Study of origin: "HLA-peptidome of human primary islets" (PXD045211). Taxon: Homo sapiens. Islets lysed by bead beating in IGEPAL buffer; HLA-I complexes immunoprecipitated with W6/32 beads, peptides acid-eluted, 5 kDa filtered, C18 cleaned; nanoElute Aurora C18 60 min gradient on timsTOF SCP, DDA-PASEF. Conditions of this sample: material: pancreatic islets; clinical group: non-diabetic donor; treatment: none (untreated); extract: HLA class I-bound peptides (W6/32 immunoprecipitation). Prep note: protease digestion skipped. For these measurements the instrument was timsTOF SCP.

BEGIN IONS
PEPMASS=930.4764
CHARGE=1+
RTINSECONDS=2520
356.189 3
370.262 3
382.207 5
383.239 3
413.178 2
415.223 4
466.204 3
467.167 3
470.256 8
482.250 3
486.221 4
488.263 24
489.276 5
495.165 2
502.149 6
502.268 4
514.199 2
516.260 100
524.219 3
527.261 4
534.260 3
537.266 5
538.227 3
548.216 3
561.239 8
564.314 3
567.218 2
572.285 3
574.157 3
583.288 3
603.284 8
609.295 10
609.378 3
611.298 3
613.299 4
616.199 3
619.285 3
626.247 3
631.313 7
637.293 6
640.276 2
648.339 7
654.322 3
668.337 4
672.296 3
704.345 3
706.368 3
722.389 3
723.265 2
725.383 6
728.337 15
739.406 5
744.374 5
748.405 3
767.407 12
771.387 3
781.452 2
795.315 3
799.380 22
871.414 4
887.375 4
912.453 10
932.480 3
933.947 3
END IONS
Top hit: [Gln->pyro-Glu]-QPIGHPDAL 0.99
Modified residues: cyclisation to pyroglutamate on the N-terminus
Formula: C42H63N11O13
Backbone bonds with an ion: 5 of 8
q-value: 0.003
Source protein: POLG alternative reading frame (POLGARF, A0A3B3IS91)
Residues: 90-98
Taxon: Homo sapiens
Residues whose order the peaks leave open: Q1-P2, G4-H5, P6-D7
Fragment ions: 415.223: y4, 488.263: a5, 516.260: b5, 534.260: y5-H2O, 609.295: y6, 722.389: y7, 728.337: b7, 771.387: a8, 799.380: b8, 912.453: parent-H2O